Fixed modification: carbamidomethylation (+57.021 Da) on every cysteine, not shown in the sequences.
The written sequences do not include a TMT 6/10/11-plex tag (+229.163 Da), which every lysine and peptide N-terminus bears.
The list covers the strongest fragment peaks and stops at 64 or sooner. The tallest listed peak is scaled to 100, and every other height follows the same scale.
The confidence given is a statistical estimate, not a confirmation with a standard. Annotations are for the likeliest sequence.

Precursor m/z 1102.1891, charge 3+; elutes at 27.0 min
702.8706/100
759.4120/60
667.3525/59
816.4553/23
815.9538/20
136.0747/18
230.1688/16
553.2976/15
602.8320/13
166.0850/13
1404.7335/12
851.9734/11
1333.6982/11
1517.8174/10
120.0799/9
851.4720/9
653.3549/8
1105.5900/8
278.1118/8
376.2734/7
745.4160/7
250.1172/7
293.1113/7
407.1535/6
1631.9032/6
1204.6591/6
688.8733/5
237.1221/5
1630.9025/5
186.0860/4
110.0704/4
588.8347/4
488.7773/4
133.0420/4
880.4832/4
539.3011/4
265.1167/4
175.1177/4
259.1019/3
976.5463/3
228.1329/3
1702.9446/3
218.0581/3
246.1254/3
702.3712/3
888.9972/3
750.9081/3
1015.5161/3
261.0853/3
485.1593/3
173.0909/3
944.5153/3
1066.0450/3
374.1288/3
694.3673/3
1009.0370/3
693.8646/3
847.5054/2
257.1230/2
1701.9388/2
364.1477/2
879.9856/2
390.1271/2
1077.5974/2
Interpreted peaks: 166.09 y1 +F, 237.12 y2 +A, 847.51 b3 +MKE, 976.55 b4 +E, 488.78 b4++, 1105.59 b5 +E, 553.30 b5++, 1204.66 b6 +V, 602.83 b6++, 1333.70 b7 +E, 667.35 b7++, 1404.73 b8 +A, 702.87 b8++, 1517.82 b9 +L, 759.41 b9++, 1630.90 b10 +L, 815.95 b10++, 1701.94 b11 +A, 851.47 b11++, 879.99 b12++ +G, 1066.05 b15++ +QED, 693.86 b8-H2O++, 1077.60 a5, 186.09 GQ internal, 218.06 GC internal, 228.13 IN internal, 250.12 NY-CO internal, 257.12 AGQ internal, 259.10 SNG internal, 265.12 YE-CO internal, 278.11 NY internal, 293.11 YE internal, 364.15 YEA internal, 374.13 DSNG internal, 407.15 NYE internal, 120.08 immonium F, 133.04 immonium C(cam), 136.07 immonium Y, 230.17 cleaved tag, 694.37 b8-H2O++ iso1, 816.46 b10++ iso1, 851.97 b11++ iso1, 880.48 b12++ iso1, 1631.90 b10 iso1, 1702.94 b11 iso1
Top candidate: MKEEEVEALLAGQEDSNGCINYEAF (99%)
Modifications: only the fixed ones
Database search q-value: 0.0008
Observed mass: 3303.545 Da
Residues whose order the peaks leave open: M1-E3, Q13-D15, S16-E23

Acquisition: The digestion used trypsin. Fragmentation was done with HCD.